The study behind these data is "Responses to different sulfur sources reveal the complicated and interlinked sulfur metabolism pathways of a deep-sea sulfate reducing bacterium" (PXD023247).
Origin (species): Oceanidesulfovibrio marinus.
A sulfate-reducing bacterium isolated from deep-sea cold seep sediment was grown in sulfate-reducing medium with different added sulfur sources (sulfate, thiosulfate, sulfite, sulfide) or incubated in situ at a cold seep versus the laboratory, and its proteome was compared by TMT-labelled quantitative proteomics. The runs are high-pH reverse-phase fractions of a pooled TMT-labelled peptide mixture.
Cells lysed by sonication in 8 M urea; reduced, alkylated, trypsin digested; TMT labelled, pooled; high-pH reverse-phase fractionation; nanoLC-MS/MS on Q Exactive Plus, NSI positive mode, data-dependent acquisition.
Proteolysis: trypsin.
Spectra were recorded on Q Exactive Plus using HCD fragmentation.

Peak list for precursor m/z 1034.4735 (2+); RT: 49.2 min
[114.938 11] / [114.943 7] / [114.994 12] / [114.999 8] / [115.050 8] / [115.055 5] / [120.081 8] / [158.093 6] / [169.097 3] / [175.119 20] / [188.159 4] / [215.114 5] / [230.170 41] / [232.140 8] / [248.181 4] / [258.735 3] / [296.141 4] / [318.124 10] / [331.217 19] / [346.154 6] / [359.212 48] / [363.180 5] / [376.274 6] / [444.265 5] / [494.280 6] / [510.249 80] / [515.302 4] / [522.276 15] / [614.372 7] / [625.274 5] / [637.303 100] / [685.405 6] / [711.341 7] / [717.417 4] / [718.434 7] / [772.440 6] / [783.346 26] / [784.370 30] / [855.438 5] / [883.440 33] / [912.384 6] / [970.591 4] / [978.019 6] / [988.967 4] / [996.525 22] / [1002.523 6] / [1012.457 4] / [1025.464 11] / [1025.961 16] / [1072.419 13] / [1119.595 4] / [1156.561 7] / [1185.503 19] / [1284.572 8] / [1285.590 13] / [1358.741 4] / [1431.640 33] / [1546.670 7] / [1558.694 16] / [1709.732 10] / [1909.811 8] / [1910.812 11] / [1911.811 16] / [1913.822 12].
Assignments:
ion	m/z
imm(F)	120.081
y1-17	158.093
y1	175.119
y2-17	215.114
intact tag	230.170
y2	232.140
a1	331.217
y3-17	346.154
b1	359.212
y3	363.180
a2	494.280
y4	510.249
b2	522.276
y5	625.274
b3	637.303
y7	783.346
b4	784.370
b5	883.440
y8	912.384
b6	996.525
p-18^2+	1025.464
p-17^2+	1025.961
y9	1072.419
b7	1156.561
y10	1185.503
y11	1284.572
b8	1285.590
y12	1431.640
y13	1546.670
b11	1558.694
y14	1709.732
Leading candidate: (tmt)-EYDFVLC(cam)EGTDFMGR - almost certain, 99%
Modifications: a TMT 6/10/11-plex tag on the N-terminus and carbamidomethylation on C7
Chemical formula: C88[13C]4H135N20[15N]O29S2
Monoisotopic mass: 2066.9281 Da
Precursor mass error: +2.1 ppm
Share of listed intensity explained: 75%
Order not shown by the fragments: G9-T10